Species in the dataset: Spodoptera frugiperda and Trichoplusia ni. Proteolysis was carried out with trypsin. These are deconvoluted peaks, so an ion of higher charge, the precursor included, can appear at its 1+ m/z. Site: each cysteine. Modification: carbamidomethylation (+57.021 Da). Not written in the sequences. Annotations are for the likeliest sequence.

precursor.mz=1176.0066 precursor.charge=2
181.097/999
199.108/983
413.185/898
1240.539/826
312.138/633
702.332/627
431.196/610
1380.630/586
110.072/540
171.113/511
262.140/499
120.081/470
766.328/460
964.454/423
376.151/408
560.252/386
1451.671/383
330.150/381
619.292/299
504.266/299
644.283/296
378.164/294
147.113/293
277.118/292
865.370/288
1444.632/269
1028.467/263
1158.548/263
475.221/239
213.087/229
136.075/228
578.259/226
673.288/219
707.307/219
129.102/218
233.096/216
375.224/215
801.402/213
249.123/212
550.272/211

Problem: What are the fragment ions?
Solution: 147.11 [y1 +K]; 262.14 [y2 +D]; 375.22 [y3 +I]; 504.27 [y4 +E]; 619.29 [y5 +D]; 766.33 [y6 +M[+15.9949]]; 1028.47 [y8 +YV]; 1240.54 [y10 +PD]; 1444.63 [y12 +GF]; 199.11 [b2 +PT]; 330.15 [b3 +M]; 431.20 [b4 +T]; 578.26 [b5 +F]; 707.31 [b6 +E]; 129.10 [y1-18]; 702.33 [y6-64]; 801.40 [y7-64]; 1380.63 [y12-64]; 1451.67 [y13-64]; 181.10 [b2-18]; 312.14 [b3-18]; 413.19 [b4-18]; 560.25 [b5-18]; 171.11 [a2]; 550.27 [a5]; 213.09 [int PD]; 233.10 [int TM]; 249.12 [int TF]; 277.12 [int FE]; 376.15 [int PDY]; 378.16 [int TFE]; 475.22 [int PDYV]; 120.08 [imm. F]; 136.08 [imm. Y]

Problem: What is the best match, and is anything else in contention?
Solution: PTMTFEEAGFPDYVM[+15.9949]DEIDK, very strong, 99%

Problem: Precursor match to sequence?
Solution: -1.5 ppm, based on a calculated m/z of 1176.0083.

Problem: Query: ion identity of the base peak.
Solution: Identity of m/z 181.097: b2-18 - the first 2 residues (PT), charge 1+ after loss of water.